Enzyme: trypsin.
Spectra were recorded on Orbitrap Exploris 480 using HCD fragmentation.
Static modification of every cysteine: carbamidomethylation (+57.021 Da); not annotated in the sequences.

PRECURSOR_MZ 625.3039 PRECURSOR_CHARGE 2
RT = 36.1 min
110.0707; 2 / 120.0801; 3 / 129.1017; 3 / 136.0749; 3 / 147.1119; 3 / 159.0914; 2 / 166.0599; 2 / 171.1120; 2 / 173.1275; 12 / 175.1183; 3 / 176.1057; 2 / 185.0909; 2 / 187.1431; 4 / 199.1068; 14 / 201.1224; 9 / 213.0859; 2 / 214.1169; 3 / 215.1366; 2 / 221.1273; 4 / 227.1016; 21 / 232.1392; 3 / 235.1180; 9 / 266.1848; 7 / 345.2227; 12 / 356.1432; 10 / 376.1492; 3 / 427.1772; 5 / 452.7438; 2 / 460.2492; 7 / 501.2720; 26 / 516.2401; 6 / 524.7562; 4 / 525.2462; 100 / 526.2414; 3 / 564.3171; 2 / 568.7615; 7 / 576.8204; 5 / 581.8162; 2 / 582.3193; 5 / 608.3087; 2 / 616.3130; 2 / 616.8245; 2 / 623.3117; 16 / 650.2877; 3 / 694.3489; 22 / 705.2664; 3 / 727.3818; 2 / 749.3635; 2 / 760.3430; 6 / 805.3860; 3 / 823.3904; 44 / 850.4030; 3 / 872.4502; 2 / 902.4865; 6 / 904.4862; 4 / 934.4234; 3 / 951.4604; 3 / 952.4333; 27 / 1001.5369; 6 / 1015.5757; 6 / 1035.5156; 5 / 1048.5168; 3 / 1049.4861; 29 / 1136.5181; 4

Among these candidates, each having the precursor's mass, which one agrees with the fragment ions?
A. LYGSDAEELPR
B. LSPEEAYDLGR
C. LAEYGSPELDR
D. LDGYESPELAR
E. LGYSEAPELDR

Which one? B, LSPEEAYDLGR. The number of matched b and y ions is 3 for A, 13 for B, 3 for C, 3 for D and 4 for E.

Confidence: 99%
Matched peaks:
y1 +R 175.12
y2 +G 232.14
y3 +L 345.22
y4 +D 460.25
y5 +Y 623.31
y6 +A 694.35
y7 +E 823.39
y8 +E 952.43
y9 +P 1049.49
y9^2 525.25
y10 +S 1136.52
y10^2 568.76
b2 +LS 201.12
y7-18 805.39
y8-18 934.42
y9-18^2 516.24
a2 173.13
internal LG 171.11
internal SP 185.09
internal PE-28 199.11
internal PE 227.10
internal PEE 356.14
internal PEEA 427.18
internal PEEAYD 705.27
immonium Y 136.07